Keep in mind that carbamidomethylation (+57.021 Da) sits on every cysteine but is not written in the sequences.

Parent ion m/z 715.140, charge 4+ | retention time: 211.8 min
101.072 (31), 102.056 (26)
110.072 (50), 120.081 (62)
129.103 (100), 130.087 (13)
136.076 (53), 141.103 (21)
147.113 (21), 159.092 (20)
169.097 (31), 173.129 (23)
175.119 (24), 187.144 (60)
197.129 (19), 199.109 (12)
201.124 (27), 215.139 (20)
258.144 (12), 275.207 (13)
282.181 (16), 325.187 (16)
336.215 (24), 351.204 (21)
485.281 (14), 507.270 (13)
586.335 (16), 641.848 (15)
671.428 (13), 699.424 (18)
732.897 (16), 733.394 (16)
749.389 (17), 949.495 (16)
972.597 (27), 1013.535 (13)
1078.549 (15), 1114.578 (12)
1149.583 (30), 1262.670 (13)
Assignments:
mz,ion
101.072,Q immonium
102.056,E immonium
129.103,y1-H2O
130.087,y1-NH3
147.113,y1
275.207,y2
282.181,int. PAL
485.281,b4
507.270,b9++
586.335,b5
641.848,b12++
699.424,b6
732.897,b14-H2O++
733.394,b14-NH3++
749.389,y6
949.495,y8
1013.535,b9
1078.549,y9
1114.578,b10
1149.583,y10
1262.670,y11
Matches:
1. RKAETIQADTPALSLIAETVEDMVKK 0.99
Modified residues: none
Explained intensity: 45%
Backbone bonds with an ion: 13 of 25
Source protein: Mediator of RNA polymerase II transcription subunit 1 (MED1, Q15648)
Location: 513-538
Taxon: Homo sapiens
Precursor neutral mass: 2856.531 Da
Order taken from the database: R1-E4, Q7-D9, P11-A12, L13-L15, T19-V20, E21-V24

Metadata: The sample material stems from Homo sapiens. Sample details: material: peripheral blood mononuclear cells; treatment: untreated control; extract: nuclear proteins; method: Q Exactive LC-MS/MS. The digest was prepared with trypsin. Fragmentation | HCD.